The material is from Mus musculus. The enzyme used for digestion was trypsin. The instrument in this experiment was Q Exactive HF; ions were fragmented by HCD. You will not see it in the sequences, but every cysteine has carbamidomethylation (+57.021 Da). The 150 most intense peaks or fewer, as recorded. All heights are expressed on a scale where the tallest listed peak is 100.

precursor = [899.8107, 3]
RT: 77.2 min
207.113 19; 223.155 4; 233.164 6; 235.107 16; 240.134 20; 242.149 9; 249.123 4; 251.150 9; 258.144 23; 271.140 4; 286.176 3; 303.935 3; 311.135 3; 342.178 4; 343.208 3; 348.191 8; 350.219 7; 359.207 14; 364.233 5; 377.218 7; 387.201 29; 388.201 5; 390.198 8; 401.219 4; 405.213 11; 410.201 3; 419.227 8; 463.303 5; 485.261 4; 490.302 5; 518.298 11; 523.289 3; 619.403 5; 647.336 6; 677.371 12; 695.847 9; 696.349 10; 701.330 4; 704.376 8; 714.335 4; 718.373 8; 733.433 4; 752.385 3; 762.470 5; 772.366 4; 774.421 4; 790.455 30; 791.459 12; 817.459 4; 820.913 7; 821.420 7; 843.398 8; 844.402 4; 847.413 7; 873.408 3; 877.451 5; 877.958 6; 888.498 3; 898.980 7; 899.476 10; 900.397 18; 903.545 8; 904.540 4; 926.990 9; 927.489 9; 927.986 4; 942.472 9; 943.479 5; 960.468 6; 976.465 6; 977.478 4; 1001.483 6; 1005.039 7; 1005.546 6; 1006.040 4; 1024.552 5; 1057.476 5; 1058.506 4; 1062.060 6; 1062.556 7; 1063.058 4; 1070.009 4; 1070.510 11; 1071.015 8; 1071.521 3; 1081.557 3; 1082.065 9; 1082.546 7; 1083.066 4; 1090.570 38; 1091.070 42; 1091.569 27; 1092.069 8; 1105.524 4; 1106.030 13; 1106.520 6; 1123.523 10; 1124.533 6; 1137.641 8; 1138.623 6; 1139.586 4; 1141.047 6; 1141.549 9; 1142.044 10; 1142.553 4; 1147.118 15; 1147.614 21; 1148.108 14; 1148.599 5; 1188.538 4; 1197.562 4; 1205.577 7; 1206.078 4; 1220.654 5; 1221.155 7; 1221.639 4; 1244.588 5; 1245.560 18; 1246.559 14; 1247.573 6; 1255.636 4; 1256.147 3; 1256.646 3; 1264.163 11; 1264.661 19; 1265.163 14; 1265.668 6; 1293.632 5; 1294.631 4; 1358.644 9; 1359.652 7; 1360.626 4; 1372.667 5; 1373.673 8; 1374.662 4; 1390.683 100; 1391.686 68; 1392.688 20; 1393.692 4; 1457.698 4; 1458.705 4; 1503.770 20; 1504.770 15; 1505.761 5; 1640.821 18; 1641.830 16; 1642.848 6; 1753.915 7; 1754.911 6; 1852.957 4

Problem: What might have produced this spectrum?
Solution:
1) AVSFIGNGVVIHLPGLFEEAEKNEK 99%

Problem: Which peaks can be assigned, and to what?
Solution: y12 at 1390.683 | y12 isotope at 1391.686 | b21++ isotope at 1091.070 | b21++ at 1090.570 | b4-H2O at 387.201 | b21++ 2nd isotope at 1091.569 | b3 at 258.144 | y21++ isotope at 1147.614 | y12 2nd isotope at 1392.688 | y13 at 1503.770 | b3-H2O at 240.134 | internal SF-CO at 207.113 | y23++ isotope at 1264.661 | y14 at 1640.821 | y14 isotope at 1641.830 | internal SF at 235.107 | y21++ at 1147.118 | y13 isotope at 1504.770 | y21++ 2nd isotope at 1148.108 | y23++ 2nd isotope at 1265.163 | y23++ at 1264.163 | b5 at 518.298 | b4 at 405.213 | y9 at 1123.523 | y12++ isotope at 696.349 | internal IH at 251.150 | b21-NH3++ at 1082.065 | y16++ at 926.990 | y16++ isotope at 927.489 | y12++ at 695.847 | y3 at 390.198 | internal SFI at 348.191 | y12-NH3 at 1373.673 | b21++ 3rd isotope at 1092.069 | y6 at 718.373 | y19++ isotope at 1062.556 | y15 at 1753.915 | y14++ isotope at 821.420 | y14++ at 820.913 | a4 at 377.218 | y22++ isotope at 1221.155 | y18++ at 1005.039 | y7 at 847.413 | internal VIH at 350.219 | y15 isotope at 1754.911 | y14 2nd isotope at 1642.848 | y18++ isotope at 1005.546 | y19++ at 1062.060 | y8 at 976.465 | y15++ isotope at 877.958 | y9 isotope at 1124.533 | y5 at 647.336 | y23++ 3rd isotope at 1265.668 | y13 2nd isotope at 1505.761 | internal IHL at 364.233 | y12-H2O at 1372.667 | y22++ at 1220.654 | internal VIHL at 463.303 | y11 at 1293.632 | a5 at 490.302 | b4-H2O isotope at 388.201 | y15++ at 877.451 | internal IGNG at 342.178 | y9-H2O at 1105.524 | y12 3rd isotope at 1393.692 | internal IH-CO at 223.155 | y19++ 2nd isotope at 1063.058 | internal NGV at 271.140 | y18++ 2nd isotope at 1006.040 | y16++ 2nd isotope at 927.986 | y23-NH3++ at 1255.636 | y16 at 1852.957 | y11 isotope at 1294.631 | y13++ at 752.385 | y23-NH3++ 2nd isotope at 1256.646 | y23-NH3++ isotope at 1256.147 | b21-H2O++ at 1081.557